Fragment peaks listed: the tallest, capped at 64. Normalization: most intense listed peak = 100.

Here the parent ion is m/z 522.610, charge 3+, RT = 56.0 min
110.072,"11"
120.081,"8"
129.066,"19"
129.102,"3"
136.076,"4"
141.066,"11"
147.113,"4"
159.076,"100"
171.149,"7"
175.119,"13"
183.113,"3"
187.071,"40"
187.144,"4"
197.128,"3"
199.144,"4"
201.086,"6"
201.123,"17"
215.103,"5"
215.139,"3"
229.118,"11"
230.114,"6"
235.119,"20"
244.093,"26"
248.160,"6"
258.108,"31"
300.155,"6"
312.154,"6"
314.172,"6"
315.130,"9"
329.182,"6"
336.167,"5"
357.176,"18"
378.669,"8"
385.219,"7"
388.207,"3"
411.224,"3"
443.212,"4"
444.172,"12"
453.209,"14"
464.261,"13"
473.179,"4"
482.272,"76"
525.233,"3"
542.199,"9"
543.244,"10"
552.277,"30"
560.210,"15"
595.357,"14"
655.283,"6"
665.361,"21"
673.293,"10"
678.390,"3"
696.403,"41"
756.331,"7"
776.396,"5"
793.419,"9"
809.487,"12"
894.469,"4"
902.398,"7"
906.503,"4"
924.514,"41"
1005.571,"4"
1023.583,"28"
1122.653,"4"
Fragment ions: {"y1": 147.11, "y2": 248.16, "y3": 385.22, "y4": 482.27, "y5": 595.36, "y6": 696.40, "y7": 809.49, "y8": 924.51, "y9": 1023.58, "y10": 1122.65, "b2": 187.07, "b3": 244.09, "b4": 315.13, "b5": 444.17, "b6": 543.24, "y1-H2O": 129.10, "y4-H2O": 464.26, "y6-H2O": 678.39, "y8-H2O": 906.50, "y9-H2O": 1005.57, "b6-H2O": 525.23, "a2": 159.08, "internal AG": 129.07, "internal VV-CO": 171.15, "internal IT-CO": 187.14, "internal IT-H2O": 197.13, "internal VV": 199.14, "internal AE": 201.09, "internal EV-CO": 201.12, "internal VD": 215.10, "internal IT": 215.14, "internal EV": 229.12, "internal PH": 235.12, "internal GAE": 258.11, "internal AEV": 300.16, "internal VVD": 314.17, "internal PHT": 336.17, "internal GAEV": 357.18, "internal EVVD": 443.21, "imm(H)": 110.07}
ID: DAGAEVVDITLPHTK, probability 99%
Molecular formula: C68H112N18O24 | Share of listed intensity explained: 75% | Backbone bonds with an ion: 13 of 14 | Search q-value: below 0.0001 | Protein match: Glutamyl-tRNA(Gln) amidotransferase subunit A (gatA, A1AZJ4) | Residues: 291-305 | Precursor neutral mass: 1564.808 Da

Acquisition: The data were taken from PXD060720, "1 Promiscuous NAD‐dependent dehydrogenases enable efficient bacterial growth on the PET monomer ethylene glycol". Sample origin: Paracoccus denitrificans SD1. Digestion of the proteins employed trypsin. MS2 spectra: HCD, acquired on Orbitrap Exploris 480.